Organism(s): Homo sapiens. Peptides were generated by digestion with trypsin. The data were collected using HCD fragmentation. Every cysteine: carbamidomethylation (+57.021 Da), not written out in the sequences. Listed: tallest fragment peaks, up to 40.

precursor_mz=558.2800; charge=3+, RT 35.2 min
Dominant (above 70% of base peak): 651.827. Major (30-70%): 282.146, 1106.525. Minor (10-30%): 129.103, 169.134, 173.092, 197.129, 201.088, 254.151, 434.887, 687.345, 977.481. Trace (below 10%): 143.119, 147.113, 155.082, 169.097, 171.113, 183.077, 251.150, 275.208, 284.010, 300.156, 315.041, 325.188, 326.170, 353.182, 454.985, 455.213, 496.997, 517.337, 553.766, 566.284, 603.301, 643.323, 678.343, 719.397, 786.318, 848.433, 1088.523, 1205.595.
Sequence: EAVAPVQ[Deamidated]EESDLEKK, confident
Calculated monoisotopic mass: 1671.8203 Da; Mass error: -1.3 ppm; Source protein: Cytoplasmic dynein 1 intermediate chain 2 (DYNC1I2, Q13409); Protein positions: 42-56; Precursor neutral mass: 1671.818 Da; Order taken from the database: E1-A2, S10-D11, L12-E13
Peak annotations: 651.827 [y11++] | 282.146 [b3-H2O] | 1106.525 [y9] | 687.345 [y12++] | 169.134 [internal-PV-CO] | 197.129 [internal-PV] | 977.481 [y8] | 129.103 [y1-H2O] | 201.088 [b2] | 173.092 [a2] | 275.208 [y2] | 719.397 [y6] | 517.337 [y4] | 1205.595 [y10] | 848.433 [y7] | 183.077 [b2-H2O] | 553.766 [y9++] | 603.301 [y10++] | 326.170 [internal-PVQ[Deamidated]] | 147.113 [y1] | 1088.523 [y9-H2O] | 353.182 [b4-H2O] | 455.213 [internal-PVQ[Deamidated]E] | 143.119 [internal-AV-CO] | 171.113 [internal-AV] | 169.097 [internal-AP] | 678.343 [b7-H2O] | 300.156 [b3]